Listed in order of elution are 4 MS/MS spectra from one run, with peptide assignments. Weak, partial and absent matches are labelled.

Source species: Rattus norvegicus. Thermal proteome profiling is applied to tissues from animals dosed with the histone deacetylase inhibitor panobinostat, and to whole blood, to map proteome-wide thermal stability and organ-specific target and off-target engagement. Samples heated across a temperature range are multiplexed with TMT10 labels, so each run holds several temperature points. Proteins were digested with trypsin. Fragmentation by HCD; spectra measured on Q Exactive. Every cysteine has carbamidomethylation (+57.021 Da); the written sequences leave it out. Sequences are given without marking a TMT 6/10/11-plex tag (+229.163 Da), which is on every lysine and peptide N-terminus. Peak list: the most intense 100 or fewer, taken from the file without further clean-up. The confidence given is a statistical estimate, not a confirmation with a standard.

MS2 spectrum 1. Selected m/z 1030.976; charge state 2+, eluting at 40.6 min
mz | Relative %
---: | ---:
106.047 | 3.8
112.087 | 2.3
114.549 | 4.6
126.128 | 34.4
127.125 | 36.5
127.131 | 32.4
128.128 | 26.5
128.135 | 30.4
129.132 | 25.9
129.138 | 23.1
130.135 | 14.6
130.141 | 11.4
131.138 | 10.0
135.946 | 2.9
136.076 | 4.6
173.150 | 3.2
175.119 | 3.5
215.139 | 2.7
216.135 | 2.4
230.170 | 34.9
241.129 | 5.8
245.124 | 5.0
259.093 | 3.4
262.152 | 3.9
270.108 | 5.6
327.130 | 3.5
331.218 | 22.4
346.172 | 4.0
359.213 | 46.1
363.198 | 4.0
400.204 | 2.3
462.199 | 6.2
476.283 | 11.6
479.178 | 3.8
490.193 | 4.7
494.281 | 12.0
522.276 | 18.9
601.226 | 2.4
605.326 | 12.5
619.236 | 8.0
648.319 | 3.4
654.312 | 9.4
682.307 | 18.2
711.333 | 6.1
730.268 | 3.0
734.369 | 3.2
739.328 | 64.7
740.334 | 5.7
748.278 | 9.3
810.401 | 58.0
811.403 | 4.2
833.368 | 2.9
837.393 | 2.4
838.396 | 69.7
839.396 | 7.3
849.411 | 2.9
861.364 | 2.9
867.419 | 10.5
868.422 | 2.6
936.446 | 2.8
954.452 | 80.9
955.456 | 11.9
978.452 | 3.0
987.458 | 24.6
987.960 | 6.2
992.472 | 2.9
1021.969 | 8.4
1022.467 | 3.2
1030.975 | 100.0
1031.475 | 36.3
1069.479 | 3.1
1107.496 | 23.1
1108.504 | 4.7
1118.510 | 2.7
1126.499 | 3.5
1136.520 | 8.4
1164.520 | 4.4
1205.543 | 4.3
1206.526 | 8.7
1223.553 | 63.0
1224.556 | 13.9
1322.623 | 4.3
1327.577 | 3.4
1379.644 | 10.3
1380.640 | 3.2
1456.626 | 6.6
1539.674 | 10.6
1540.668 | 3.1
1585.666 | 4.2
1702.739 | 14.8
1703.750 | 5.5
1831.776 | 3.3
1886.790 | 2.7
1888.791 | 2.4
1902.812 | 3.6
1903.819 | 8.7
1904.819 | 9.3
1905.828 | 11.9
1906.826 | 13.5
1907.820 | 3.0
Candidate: EYCGVPGDGYEELTRS
Estimated probability: 0.99
Lower-ranked matches: none
Calculated monoisotopic mass: 2059.9360 Da | Residues whose order the peaks leave open: none
Fragment assignments: 262.152 y2+, 363.198 y3+, 476.283 y4+, 605.326 y5+, 734.369 y6+, 954.452 y8+, 1069.479 y9+, 1126.499 y10+, 1223.553 y11+, 1322.623 y12+, 1379.644 y13+, 1539.674 y14+, 1702.739 y15+, 359.213 b1+, 522.276 b2+, 682.307 b3+, 739.328 b4+, 838.396 b5+, 992.472 b7+, 1107.496 b8+, 1164.520 b9+, 1327.577 b10+, 1456.626 b11+, 1585.666 b12+, 978.452 b15++, 245.124 y2-NH3+, 346.172 y3-NH3+, 936.446 y8-H2O+, 1205.543 y11-H2O+, 1206.526 y11-NH3+, 331.218 a1+, 494.281 a2+, 654.312 a3+, 711.333 a4+, 810.401 a5+, 1136.520 a9+, 1021.969 precursor-H2O++, 1030.975 precursor++, 215.139 int(LT), 259.093 int(EE), 270.108 int(PGD), 327.130 int(PGDG), 479.178 int(GYEE), 490.193 int(PGDGY), 619.236 int(PGDGYE), 112.087 immonium R-NH3, 136.076 immonium Y, 230.170 whole tag, 126.128 reporter, 127.125 reporter, 127.131 reporter, 128.128 reporter, 128.135 reporter, 129.132 reporter, 129.138 reporter, 130.135 reporter, 130.141 reporter, 131.138 reporter, 740.334 b4+ isotope, 811.403 a5+ isotope, 839.396 b5+ isotope, 955.456 y8+ isotope, 1022.467 precursor-H2O++ isotope, 1031.475 precursor++ isotope, 1108.504 b8+ isotope, 1224.556 y11+ isotope, 1380.640 y13+ isotope, 1540.668 y14+ isotope, 1703.750 y15+ isotope

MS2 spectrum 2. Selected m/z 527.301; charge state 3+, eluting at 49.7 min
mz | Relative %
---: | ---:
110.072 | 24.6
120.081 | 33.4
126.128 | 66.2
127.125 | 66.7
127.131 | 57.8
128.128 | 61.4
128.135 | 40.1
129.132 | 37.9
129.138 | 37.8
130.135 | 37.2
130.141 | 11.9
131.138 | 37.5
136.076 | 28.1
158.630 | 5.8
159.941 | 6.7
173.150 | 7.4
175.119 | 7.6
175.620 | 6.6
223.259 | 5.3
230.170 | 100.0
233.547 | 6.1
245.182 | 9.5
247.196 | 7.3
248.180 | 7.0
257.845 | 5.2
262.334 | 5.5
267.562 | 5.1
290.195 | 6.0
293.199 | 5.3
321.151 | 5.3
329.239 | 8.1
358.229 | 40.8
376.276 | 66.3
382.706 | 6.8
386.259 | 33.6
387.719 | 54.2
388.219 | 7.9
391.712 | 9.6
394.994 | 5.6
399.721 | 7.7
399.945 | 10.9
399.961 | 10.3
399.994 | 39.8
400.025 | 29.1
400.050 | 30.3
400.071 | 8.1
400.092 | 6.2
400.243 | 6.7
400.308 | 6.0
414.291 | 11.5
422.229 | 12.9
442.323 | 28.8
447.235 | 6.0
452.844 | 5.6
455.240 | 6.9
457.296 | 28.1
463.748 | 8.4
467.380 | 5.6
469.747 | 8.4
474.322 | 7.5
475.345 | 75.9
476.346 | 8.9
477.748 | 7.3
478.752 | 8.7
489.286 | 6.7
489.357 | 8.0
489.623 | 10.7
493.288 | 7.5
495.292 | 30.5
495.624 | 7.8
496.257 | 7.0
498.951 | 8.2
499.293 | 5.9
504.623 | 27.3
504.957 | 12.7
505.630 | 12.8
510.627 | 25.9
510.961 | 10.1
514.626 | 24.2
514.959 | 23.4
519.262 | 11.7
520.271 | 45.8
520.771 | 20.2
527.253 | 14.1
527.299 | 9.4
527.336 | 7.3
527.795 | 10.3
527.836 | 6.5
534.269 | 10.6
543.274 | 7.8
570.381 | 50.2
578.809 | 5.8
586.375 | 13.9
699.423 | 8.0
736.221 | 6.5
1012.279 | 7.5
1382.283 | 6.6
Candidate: no peptide assigned

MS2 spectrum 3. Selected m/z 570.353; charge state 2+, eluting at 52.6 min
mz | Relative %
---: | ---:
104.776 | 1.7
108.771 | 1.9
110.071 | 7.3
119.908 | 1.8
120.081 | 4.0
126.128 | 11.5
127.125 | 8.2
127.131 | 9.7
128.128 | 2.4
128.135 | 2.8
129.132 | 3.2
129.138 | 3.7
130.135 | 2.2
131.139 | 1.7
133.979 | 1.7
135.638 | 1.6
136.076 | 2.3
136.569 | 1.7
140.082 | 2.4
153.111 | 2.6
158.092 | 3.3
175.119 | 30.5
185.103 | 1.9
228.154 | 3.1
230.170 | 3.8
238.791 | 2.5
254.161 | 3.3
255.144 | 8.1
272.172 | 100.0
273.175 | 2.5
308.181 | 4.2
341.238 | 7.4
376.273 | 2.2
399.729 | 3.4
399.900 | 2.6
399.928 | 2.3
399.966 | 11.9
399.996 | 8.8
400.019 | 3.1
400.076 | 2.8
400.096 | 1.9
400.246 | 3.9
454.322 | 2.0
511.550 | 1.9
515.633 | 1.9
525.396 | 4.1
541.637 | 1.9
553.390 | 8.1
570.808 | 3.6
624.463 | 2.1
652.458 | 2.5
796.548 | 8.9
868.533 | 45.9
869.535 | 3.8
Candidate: unknown

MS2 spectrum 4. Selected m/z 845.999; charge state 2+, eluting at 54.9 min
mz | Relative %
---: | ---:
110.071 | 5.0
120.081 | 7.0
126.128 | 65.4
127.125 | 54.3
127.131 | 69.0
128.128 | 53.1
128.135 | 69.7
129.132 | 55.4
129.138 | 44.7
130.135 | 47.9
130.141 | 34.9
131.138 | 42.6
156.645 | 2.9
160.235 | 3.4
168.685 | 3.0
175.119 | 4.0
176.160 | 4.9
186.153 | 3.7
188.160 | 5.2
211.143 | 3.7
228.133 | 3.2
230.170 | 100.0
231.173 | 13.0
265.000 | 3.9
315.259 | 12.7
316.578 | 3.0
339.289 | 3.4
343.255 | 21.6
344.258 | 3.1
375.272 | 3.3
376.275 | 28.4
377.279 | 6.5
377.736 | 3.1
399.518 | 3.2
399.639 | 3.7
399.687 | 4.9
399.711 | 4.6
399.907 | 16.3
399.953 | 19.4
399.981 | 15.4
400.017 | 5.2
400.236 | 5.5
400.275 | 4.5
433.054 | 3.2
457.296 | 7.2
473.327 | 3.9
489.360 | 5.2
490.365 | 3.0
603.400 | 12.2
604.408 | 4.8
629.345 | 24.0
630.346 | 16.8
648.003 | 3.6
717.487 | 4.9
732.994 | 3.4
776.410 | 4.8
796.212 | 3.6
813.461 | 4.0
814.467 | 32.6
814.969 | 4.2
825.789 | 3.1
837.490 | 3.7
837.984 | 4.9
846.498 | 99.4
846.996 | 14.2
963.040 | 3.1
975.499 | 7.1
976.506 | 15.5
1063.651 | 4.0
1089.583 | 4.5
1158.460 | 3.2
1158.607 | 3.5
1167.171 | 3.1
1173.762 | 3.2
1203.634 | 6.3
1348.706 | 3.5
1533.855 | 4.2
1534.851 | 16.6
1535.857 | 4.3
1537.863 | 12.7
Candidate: LNGDFAQLNLK
Estimated probability: 0.95
Lower-ranked matches: none
Calculated monoisotopic mass: 1689.9820 Da | Residues whose order the peaks leave open: G3-D4, A6-Q7
Fragment assignments: 376.275 y1+, 489.360 y2+, 603.400 y3+, 343.255 b1+, 457.296 b2+, 629.345 b4+, 776.410 b5+, 975.499 b7+, 315.259 a1+, 837.490 precursor-NH3++, 120.081 immonium F, 230.170 whole tag, 126.128 reporter, 127.125 reporter, 127.131 reporter, 128.128 reporter, 128.135 reporter, 129.132 reporter, 129.138 reporter, 130.135 reporter, 130.141 reporter, 131.138 reporter, 231.173 whole tag isotope, 344.258 b1+ isotope, 377.279 y1+ isotope, 490.365 y2+ isotope, 604.408 y3+ isotope, 630.346 b4+ isotope, 837.984 precursor-NH3++ isotope